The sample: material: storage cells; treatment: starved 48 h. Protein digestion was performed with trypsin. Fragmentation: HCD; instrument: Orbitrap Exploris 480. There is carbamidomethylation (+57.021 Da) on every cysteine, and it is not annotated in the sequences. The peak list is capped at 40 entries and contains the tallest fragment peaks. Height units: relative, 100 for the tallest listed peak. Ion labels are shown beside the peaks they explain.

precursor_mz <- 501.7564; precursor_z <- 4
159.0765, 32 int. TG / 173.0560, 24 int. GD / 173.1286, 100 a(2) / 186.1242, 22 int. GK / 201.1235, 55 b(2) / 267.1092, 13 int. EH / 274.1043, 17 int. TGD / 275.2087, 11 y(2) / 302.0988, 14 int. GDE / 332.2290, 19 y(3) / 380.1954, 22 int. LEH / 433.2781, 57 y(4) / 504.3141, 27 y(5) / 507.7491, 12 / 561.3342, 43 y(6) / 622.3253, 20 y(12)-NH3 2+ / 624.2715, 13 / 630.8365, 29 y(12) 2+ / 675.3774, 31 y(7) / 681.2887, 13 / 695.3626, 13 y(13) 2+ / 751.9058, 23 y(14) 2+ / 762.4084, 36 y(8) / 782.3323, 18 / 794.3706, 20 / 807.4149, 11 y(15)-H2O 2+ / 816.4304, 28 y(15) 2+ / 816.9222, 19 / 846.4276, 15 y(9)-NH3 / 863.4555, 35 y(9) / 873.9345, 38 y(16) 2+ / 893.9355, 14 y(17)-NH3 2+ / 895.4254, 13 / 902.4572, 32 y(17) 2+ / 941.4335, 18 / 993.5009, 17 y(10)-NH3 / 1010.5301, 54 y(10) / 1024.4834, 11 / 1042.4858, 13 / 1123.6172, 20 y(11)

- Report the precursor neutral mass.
  By the relation M = (m/z − 1.00728) × 4, M is 2002.996 Da.

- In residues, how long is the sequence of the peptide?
  19 amino acid residues.

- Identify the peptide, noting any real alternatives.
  {"VTGDELEHIFTSNGATGKK": "99%"}